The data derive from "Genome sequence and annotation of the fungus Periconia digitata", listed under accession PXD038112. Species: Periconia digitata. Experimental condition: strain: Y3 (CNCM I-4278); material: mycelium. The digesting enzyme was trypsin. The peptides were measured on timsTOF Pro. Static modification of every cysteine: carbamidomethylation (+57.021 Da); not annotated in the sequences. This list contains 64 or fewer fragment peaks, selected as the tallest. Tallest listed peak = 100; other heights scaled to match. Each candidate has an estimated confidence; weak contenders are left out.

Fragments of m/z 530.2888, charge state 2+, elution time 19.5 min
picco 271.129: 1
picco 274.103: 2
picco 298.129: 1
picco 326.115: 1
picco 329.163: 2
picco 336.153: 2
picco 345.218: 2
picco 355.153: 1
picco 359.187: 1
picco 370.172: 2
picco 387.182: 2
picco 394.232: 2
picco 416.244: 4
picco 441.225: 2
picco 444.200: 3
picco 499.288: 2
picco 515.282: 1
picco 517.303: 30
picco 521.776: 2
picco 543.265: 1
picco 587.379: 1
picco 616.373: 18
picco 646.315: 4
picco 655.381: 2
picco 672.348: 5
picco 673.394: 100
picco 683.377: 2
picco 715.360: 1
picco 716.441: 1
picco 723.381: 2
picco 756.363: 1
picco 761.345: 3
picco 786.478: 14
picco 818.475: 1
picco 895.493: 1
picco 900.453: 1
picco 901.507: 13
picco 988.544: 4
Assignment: ASDIGVTAIGR (prob. 99%)
Precursor mass error: -8.5 ppm
Matched intensity: 84%
Protein: mRNA stability protein (PDIGIT_LOCUS11854, A0A9W4XS77)
Protein's organism: Periconia digitata
Neutral mass: 1058.563 Da
Ions assigned: 673.394 = y7; 517.303 = y5; 616.373 = y6; 786.478 = y8; 901.507 = y9; 988.544 = y10; 444.200 = b5; 655.381 = y7-H2O; 274.103 = b3; 499.288 = y5-H2O; 387.182 = b4; 521.776 = parent-NH3++; 345.218 = y3; 359.187 = a4; 543.265 = b6; 715.360 = b8; 515.282 = a6